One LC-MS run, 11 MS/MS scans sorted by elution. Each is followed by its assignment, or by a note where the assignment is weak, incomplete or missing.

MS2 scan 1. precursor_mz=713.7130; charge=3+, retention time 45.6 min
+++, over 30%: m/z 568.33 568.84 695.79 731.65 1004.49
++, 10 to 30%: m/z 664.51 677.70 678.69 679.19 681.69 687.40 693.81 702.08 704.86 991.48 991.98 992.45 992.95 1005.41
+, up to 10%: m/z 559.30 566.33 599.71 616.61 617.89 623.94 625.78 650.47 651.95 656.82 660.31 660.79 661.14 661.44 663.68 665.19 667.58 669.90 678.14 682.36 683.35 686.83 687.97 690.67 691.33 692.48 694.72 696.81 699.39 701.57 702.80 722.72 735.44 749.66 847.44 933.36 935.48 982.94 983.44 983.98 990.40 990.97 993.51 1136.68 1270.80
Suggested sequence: [TMTpro]-NTTNPGN[Deamidated]SVHLPRPSSR [tentative, 60%]; else other [tentative, 40%]
Observed mass: 2138.117 Da
Peak labels:
- y10²⁺, 568.33
- b10²⁺, 664.51
- y6-NH3, 682.36
- y6-NH3 isotope, 683.35
- y6, 699.39
- b4, 735.44
- b13²⁺, 847.44
- b7, 1004.49
- b7 isotope, 1005.41

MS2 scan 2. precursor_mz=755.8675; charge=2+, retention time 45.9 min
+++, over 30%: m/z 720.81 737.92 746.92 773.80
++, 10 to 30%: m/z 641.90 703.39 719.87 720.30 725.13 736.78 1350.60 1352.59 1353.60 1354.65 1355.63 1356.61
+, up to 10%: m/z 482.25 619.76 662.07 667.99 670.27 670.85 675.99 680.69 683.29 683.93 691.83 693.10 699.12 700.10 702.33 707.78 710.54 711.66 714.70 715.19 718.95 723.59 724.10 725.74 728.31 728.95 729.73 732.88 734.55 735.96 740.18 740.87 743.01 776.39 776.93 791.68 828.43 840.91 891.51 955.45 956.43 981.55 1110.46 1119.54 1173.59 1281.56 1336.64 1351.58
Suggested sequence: [TMTpro]-SYGAGSSC[Carbamidomethyl]VYR [good, 85%]; else other [speculative, 15%]
Molecular formula: C58[13C]7H100N16[15N]2O21S
Precursor mass error: -0.1 ppm
Source protein: Secreted protein (KY5_2425, A0A291Q7H0)
Residues: 85-95
Observed mass: 1509.720 Da
Order not shown by the fragments: G3-A4, G5-V9
Peak labels:
- b4, 683.29
- precursor-H2O²⁺, 746.92
- y7, 828.43
- y9, 956.43
- y10, 1119.54
- b9, 1173.59
- b10, 1336.64

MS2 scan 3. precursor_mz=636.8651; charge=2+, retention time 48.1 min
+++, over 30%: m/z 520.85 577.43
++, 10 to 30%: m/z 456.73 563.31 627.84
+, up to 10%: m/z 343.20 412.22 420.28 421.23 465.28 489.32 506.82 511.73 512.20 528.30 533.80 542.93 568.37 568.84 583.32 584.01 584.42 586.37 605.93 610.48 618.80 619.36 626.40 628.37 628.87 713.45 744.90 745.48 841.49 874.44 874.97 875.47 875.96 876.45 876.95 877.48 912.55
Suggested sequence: [TMTpro]-ALHSQAQLT [firm, 99%]
Molecular formula: C49[13C]7H94N14[15N]2O17
Precursor mass error: -0.2 ppm
Source protein: Dihydrolipoamide acetyltransferase component of pyruvate dehydrogenase complex (KY5_2166, A0A291Q6W9)
Residues: 372-380
Observed mass: 1271.716 Da
Order not shown by the fragments: A1-H3
Peak labels:
- b6²⁺, 456.73
- b7²⁺, 520.85
- b8²⁺, 577.43
- b3, 626.40
- precursor-H2O²⁺, 627.84
- b4, 713.45
- b5, 841.49
- b6, 912.55

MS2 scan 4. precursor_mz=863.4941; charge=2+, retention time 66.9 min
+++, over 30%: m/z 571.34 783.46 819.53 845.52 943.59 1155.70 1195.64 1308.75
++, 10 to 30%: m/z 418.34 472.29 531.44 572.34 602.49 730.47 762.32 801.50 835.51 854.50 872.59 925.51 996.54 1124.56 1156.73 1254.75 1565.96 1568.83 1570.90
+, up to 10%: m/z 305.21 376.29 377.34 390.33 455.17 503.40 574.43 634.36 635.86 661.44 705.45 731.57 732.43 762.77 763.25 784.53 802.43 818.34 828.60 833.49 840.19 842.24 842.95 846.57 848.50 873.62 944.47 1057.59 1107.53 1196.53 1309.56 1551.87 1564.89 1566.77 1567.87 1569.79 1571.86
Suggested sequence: [TMTpro]-LIAQAAAPDVPAER [firm, 99%]
Molecular formula: C70[13C]7H129N19[15N]2O23
Precursor mass error: -0.5 ppm
Source protein: Malate dehydrogenase (mdh, A0A291QDZ5)
Residues: 139-152
Observed mass: 1724.974 Da
Order not shown by the fragments: P8-D9, P11-E13
Peak labels:
- a1, 390.33
- b1, 418.34
- y4-NH3, 455.17
- y4, 472.29
- a2, 503.40
- b2, 531.44
- y5, 571.34
- y5 isotope, 572.34
- a3, 574.43
- b3, 602.49
- b4, 730.47
- b4 isotope, 731.57
- y7, 783.46
- b5, 801.50
- b5 isotope, 802.43
- b6, 872.59
- b6 isotope, 873.62
- y9, 925.51
- b7, 943.59
- b7 isotope, 944.47
- y10, 996.54
- y11-NH3, 1107.53
- y11, 1124.56
- b9, 1155.70
- b9 isotope, 1156.73
- y12, 1195.64
- y12 isotope, 1196.53
- b10, 1254.75
- y13, 1308.75
- y13 isotope, 1309.56
- b13, 1551.87

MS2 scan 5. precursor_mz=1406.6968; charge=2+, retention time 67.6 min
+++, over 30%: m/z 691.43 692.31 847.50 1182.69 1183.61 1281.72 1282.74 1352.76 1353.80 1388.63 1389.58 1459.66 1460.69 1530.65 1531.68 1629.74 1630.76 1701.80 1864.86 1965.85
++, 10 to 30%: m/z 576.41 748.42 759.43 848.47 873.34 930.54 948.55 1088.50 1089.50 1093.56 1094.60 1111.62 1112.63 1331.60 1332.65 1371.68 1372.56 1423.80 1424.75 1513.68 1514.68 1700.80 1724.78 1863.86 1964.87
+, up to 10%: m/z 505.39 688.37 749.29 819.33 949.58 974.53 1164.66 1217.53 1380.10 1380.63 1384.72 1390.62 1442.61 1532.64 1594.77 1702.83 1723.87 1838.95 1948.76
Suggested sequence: [TMTpro]-SIADGVTYAVAAGNENTNAGNSSPAR picked at isotope +1 [firm, 99%]
Molecular formula: C110[13C]7H188N34[15N]2O44
Source protein: Alkaline serine exoprotease A (KY5_1576, A0A291Q560)
Residues: 273-298
Observed mass: 2811.379 Da (M+1 peak)
Order not shown by the fragments: S1-I2, G20-R26
Peak labels:
- b2, 505.39
- b3, 576.41
- y7, 688.37
- b4, 691.43
- b4 isotope, 692.31
- b5, 748.42
- b5 isotope, 749.29
- y8, 759.43
- b6, 847.50
- b6 isotope, 848.47
- y9, 873.34
- b7-H2O, 930.54
- b7, 948.55
- b7 isotope, 949.58
- y10, 974.53
- y11, 1088.50
- y11 isotope, 1089.50
- b8-H2O, 1093.56
- b8-H2O isotope, 1094.60
- b8, 1111.62
- b9-H2O, 1164.66
- b9, 1182.69
- b9 isotope, 1183.61
- y12, 1217.53
- b10, 1281.72
- b10 isotope, 1282.74
- y13, 1331.60
- y13 isotope, 1332.65
- b11, 1352.76
- y14-NH3, 1371.68
- y14-NH3 isotope, 1372.56
- y14, 1388.63
- y14 isotope, 1389.58
- b12, 1423.80
- b12 isotope, 1424.75
- y15-NH3, 1442.61
- y15, 1459.66
- y15 isotope, 1460.69
- y16-NH3, 1513.68
- y16-NH3 isotope, 1514.68
- y16, 1530.65
- y16 isotope, 1531.68
- b14, 1594.77
- y17, 1629.74
- y17 isotope, 1630.76
- y18, 1700.80
- b15, 1723.87
- b15 isotope, 1724.78
- y19, 1863.86
- y20, 1964.87

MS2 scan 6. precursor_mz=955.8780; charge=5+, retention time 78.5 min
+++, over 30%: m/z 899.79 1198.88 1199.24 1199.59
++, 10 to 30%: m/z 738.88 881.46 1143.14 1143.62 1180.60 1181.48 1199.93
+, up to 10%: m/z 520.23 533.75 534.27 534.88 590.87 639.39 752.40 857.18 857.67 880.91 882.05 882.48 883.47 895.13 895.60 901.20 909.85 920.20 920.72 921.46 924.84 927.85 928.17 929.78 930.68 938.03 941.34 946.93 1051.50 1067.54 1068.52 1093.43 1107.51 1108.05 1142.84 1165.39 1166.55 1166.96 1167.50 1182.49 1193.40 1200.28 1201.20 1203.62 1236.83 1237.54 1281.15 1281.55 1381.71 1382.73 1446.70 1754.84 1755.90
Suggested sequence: [TMTpro]-TVSC[Carbamidomethyl]EWIPAPYEEFK[TMTpro]DPQGNPDYGNHDLSDRPK[TMTpro] picked at isotope +1 [tentative, 40%]; else [TMTpro]-TVSC[Carbamidomethyl]EWIPAPYEEFK[TMTpro]DPQGNPDYGN[Deamidated]HDLSDRPK[TMTpro] [speculative, 35%]; else [TMTpro]-TVSC[Carbamidomethyl]EWIPAPYEEFK[TMTpro]DPQGN[Deamidated]PDYGNHDLSDRPK[TMTpro] [speculative, 10%]; else other [speculative, 15%]
The 1 Da shift has two readings: isotope or deamidation.
Source protein: N-acetylmuramoyl-L-alanine amidase (KY5_7686c, A0A291QMJ0)
Residues: 265-297
Observed mass: 4774.354 Da (M+1 peak)
Peak labels for the leading candidate:
- b6²⁺, 534.27
- y17³⁺, 738.88
- b4, 752.40
- b5, 881.46
- b6, 1067.54
- b6 isotope, 1068.52
- y17²⁺, 1107.51
- y24³⁺, 1143.14
- b7, 1180.60
- b7 isotope, 1181.48
- y26³⁺, 1199.24
- y27³⁺, 1236.83

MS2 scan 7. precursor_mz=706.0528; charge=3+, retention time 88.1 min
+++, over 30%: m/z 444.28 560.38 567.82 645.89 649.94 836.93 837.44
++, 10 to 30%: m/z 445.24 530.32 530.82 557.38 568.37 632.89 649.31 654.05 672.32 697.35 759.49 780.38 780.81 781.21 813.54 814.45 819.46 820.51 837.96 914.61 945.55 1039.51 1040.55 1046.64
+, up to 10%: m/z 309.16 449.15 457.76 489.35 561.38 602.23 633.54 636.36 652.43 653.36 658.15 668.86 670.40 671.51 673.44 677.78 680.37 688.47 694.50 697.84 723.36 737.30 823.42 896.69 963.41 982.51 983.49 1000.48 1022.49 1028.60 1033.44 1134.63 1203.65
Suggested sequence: [TMTpro]-AIAPGVTYGYFDIPTAR [firm, 99%]
Molecular formula: C93[13C]7H151N21[15N]2O27
Precursor mass error: +1.9 ppm
Source protein: Phosphodiester glycosidase domain-containing protein (KY5_0768, A0A291Q2S0)
Residues: 54-70
Observed mass: 2115.137 Da
Order not shown by the fragments: A1-I2, P4-V6, P14-R17
Peak labels:
- y4, 444.28
- y4 isotope, 445.24
- b2, 489.35
- b8-H2O²⁺, 530.32
- y5, 557.38
- b3, 560.38
- b3 isotope, 561.38
- b9²⁺, 567.82
- b10²⁺, 649.31
- y11²⁺, 652.43
- y6, 672.32
- y6 isotope, 673.44
- b12²⁺, 780.38
- b6, 813.54
- y7, 819.46
- b13²⁺, 837.44
- b7, 914.61
- y8, 982.51
- y9-NH3, 1022.49
- y9, 1039.51
- b9, 1134.63

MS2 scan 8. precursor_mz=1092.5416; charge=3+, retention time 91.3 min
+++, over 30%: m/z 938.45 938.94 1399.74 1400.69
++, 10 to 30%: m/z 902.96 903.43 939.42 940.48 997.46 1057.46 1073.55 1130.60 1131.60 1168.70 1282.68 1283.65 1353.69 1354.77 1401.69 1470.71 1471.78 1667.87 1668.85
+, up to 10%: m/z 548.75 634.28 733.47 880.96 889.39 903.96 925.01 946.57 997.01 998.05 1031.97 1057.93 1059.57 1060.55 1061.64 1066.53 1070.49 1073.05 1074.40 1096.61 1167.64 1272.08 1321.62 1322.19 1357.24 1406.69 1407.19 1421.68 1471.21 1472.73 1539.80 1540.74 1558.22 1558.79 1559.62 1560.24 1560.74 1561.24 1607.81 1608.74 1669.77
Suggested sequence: [TMTpro]-ELTYEGVADAWQHAPGDALNVVAVEC[Carbamidomethyl]R picked at isotope +1 [tentative, 45%]; else [TMTpro]-ELTYEGVADAWQ[Deamidated]HAPGDALNVVAVEC[Carbamidomethyl]R [tentative, 40%]; else [TMTpro]-ELTYEGVADAWQHAPGDALN[Deamidated]VVAVEC[Carbamidomethyl]R [speculative, 10%]
The 1 Da shift has two readings: isotope or deamidation.
Source protein: Cobalt-precorrin-6y C5-methyltransferase (KY5_6088c, A0A291QHW5)
Residues: 193-219
Observed mass: 3274.603 Da (M+1 peak)
Peak labels for the leading candidate:
- y5, 634.28
- y6, 733.47
- b13²⁺, 903.43
- b14²⁺, 938.94
- y8, 946.57
- y18²⁺, 997.01
- y9, 1059.57
- b17²⁺, 1073.05
- b7, 1096.61
- y10, 1130.60
- y10 isotope, 1131.60
- b8, 1167.64
- b21²⁺, 1272.08
- b9, 1282.68
- b9 isotope, 1283.65
- b22²⁺, 1321.62
- b10, 1353.69
- b10 isotope, 1354.77
- y13, 1399.74
- y13 isotope, 1400.69
- b24²⁺, 1406.69
- y26²⁺, 1421.68
- b25²⁺, 1471.21
- b11, 1539.80
- b11 isotope, 1540.74
- y15, 1607.81
- y15 isotope, 1608.74
- b12, 1667.87
- b12 isotope, 1668.85

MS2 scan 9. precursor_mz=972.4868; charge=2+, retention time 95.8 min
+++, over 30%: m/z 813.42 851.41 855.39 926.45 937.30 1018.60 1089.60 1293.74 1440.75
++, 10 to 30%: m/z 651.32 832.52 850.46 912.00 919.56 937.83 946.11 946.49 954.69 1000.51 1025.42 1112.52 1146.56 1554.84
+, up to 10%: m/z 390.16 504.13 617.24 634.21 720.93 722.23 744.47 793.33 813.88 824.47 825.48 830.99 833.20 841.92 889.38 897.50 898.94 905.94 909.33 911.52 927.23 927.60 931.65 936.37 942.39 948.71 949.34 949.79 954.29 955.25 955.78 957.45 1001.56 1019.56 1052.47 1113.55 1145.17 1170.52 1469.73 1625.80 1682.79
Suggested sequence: [TMTpro]-AVEDISVAGFFNAGQD [firm, 99%]
Molecular formula: C80[13C]7H131N19[15N]2O29
Precursor mass error: -0.3 ppm
Observed mass: 1942.959 Da
Order not shown by the fragments: A1-V2, E3-I5, Q15-D16
Peak labels:
- y4, 390.16
- y5, 504.13
- y6-NH3, 634.21
- y6, 651.32
- b5, 832.52
- y8, 855.39
- y9-NH3, 909.33
- b6, 919.56
- y9, 926.45
- b7-H2O, 1000.51
- b7, 1018.60
- b7 isotope, 1019.56
- y10, 1025.42
- b8, 1089.60
- y11, 1112.52
- y11 isotope, 1113.55
- b9, 1146.56
- b10, 1293.74
- b11, 1440.75
- y14, 1469.73
- b12, 1554.84
- b13, 1625.80
- b14, 1682.79

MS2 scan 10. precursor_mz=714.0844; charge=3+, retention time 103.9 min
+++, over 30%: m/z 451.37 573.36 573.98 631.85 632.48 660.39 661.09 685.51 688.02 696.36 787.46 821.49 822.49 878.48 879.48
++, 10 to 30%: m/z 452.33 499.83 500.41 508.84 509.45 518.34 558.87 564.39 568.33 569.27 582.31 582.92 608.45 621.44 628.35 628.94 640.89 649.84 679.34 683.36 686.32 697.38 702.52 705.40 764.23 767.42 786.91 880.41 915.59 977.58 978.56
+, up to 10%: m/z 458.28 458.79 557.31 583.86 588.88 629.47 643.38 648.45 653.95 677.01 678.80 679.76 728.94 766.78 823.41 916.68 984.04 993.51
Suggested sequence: [TMTpro]-EVLLGVTFVGPGVGELIH [good, 90%]
Molecular formula: C94[13C]7H163N21[15N]2O27
Precursor mass error: +2.3 ppm
Source protein: PF00070 family, FAD-dependent NAD(P)-disulfide oxidoreductase (KY5_7475, A0A291QM00)
Residues: 419-436
Observed mass: 2139.231 Da
Order not shown by the fragments: E1-V6, T7-F8, P11-V13, G14-H18
Peak labels:
- y5, 568.33
- y5 isotope, 569.27
- b9²⁺, 631.85
- y13-H2O²⁺, 653.95
- b10²⁺, 660.39
- b13²⁺, 787.46
- y8, 821.49
- y9, 878.48
- b6, 915.59
- y10, 977.58

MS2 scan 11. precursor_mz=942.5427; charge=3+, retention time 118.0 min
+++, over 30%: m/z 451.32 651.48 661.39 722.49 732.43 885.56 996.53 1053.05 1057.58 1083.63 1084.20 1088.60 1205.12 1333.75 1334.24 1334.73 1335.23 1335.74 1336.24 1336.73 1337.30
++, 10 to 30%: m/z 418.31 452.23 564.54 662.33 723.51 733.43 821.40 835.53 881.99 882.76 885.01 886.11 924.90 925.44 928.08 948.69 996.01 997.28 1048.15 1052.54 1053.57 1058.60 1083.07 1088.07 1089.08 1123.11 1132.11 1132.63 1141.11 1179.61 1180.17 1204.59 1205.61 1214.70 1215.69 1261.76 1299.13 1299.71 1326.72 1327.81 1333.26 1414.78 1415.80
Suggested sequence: [TMTpro]-LGADAPLDAGILTVEDIIASIK[TMTpro] and a sodium ion in place of a proton (+21.982 Da), position not fixed by the fragments [good, 90%]
Source protein: DNA-directed RNA polymerase subunit beta (rpoB, A0A291QE99)
Residues: 308-329
Observed mass: 2824.606 Da
Peak labels:
- b1, 418.31
- y1, 451.32
- y1 isotope, 452.23
- y2, 564.54
- y3, 651.48
- b4, 661.39
- b4 isotope, 662.33
- y4, 722.49
- y4 isotope, 723.51
- b5, 732.43
- b5 isotope, 733.43
- y12²⁺, 821.40
- y5, 835.53
- b15²⁺, 881.99
- y14²⁺, 885.01
- y6, 948.69
- b17²⁺, 996.53
- b18²⁺, 1053.05
- b8, 1057.58
- b8 isotope, 1058.60
- y18²⁺, 1083.07
- b19²⁺, 1088.07
- y19²⁺, 1141.11
- y21²⁺, 1205.12
- y8, 1214.70
- y8 isotope, 1215.69
- y10, 1414.78

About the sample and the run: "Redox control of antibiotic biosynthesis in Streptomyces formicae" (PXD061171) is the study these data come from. Derived from Streptomyces formicae. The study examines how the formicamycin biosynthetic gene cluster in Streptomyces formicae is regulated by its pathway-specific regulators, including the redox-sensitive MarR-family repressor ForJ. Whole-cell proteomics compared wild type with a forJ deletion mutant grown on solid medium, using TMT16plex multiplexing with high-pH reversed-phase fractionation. The sample: material: whole-cell biomass; medium: SFM agar; time: 5 days growth. Cleavage enzyme: trypsin. Recorded with CID fragmentation (instrument: Orbitrap Eclipse). The fragment scans are low resolution (about ±0.5 m/z).